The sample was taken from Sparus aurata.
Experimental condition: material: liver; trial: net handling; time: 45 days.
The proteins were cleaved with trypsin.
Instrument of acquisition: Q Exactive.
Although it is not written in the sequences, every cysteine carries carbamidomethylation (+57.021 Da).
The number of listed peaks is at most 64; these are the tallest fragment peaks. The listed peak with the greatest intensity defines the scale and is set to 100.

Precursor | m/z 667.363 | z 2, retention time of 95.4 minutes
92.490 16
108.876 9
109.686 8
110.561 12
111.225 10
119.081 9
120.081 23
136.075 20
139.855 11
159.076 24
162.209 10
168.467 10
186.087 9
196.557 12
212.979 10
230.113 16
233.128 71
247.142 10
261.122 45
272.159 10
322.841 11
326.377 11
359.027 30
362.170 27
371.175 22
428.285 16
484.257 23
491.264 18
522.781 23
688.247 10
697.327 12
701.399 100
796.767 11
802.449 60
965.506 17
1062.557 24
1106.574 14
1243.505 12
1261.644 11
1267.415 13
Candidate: SAIPYTPLCLAK (prob. 0.99)
Molecular formula: C61H100N14O17S; Share of listed intensity explained: 46%; Cleavages seen: 6 of 11; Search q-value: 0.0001; Organism: Sparus aurata; Residues the ladder does not order: S1-A2, P7-L8, C9-K12
Peak assignments:
491.264  y4
701.399  y6
802.449  y7
965.506  y8
1062.557  y9
159.076  b2
272.159  b3
522.781  y9-H2O 2+
362.170  int. PYT
371.175  int. PLC
484.257  int. PLCL
136.075  imm(Y)